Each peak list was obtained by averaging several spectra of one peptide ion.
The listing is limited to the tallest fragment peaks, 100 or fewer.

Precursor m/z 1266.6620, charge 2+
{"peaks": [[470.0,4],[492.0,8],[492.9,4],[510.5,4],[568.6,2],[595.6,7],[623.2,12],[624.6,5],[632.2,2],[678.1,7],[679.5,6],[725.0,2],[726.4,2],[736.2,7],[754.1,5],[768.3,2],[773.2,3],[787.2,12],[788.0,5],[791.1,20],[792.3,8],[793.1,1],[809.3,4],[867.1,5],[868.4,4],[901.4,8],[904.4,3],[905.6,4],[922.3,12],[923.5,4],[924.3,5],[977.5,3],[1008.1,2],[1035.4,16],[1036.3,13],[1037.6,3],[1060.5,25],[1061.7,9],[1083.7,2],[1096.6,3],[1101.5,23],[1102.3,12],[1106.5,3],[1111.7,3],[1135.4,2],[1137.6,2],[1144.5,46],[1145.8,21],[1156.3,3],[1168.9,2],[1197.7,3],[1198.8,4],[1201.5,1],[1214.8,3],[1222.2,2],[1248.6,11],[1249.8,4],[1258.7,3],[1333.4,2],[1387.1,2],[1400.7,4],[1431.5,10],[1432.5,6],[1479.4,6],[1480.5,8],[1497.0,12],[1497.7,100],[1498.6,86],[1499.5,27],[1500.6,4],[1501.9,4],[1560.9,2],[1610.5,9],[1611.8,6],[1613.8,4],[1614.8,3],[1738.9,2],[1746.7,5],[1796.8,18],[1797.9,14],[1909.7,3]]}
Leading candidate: MIPAPLLGEIPWLAENPENAATGK - 0.99
PTMs: none | Elemental formula: C115H182N28O34S | Theoretical neutral mass: 2531.3094 Da | Cleavages seen: 10 of 23
Peak labels: 787.2 [y8]; 901.4 [y9]; 1101.5 [y11]; 1400.7 [y13]; 1497.7 [y14]; 1610.5 [y15]; 1796.8 [y17]; 1909.7 [y18]; 1060.5 [y20^2]; 1144.5 [y22^2]; 623.2 [b6]; 736.2 [b7]; 922.3 [b9]; 1035.4 [b10]; 1431.5 [b13]; 1480.5 [y14-NH3]; 492.0 [b5-H2O]; 904.4 [b9-H2O]; 1613.8 [b15-H2O]; 1036.3 [b10+i]; 1102.3 [y11+i]; 1432.5 [b13+i]; 1498.6 [y14+i]; 1614.8 [b15-H2O+i]; 1797.9 [y17+i]

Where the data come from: Origin (species): Escherichia coli. MS/MS fragmentation: CID. Fragment masses are of low resolution, good to about 0.5 m/z.